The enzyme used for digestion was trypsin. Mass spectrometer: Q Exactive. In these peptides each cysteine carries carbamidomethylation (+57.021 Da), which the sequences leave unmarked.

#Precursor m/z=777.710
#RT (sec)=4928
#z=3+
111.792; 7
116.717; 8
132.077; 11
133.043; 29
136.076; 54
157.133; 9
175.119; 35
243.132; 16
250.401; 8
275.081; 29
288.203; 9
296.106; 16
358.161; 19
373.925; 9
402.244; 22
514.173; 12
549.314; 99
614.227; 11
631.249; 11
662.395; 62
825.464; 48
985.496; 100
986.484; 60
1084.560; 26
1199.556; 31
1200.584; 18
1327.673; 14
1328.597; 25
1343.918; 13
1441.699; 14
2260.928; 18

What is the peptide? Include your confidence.
NCSSTVIGALEDVCYLFNIR
How sure: 0.99
Other contenders: none in contention

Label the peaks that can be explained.
133.04 = C(cam) immonium, 136.08 = Y immonium, 175.12 = y1, 243.13 = internal-LE, 275.08 = b2, 288.20 = y2, 358.16 = internal-LED, 402.24 = y3, 549.31 = y4, 631.25 = b6-H2O, 662.40 = y5, 825.46 = y6, 985.50 = y7, 1084.56 = y8, 1328.60 = b13-H2O, 1441.70 = y11

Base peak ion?
Peak m/z 985.496 -> y7: the last 7 residues (CYLFNIR), charge 1+.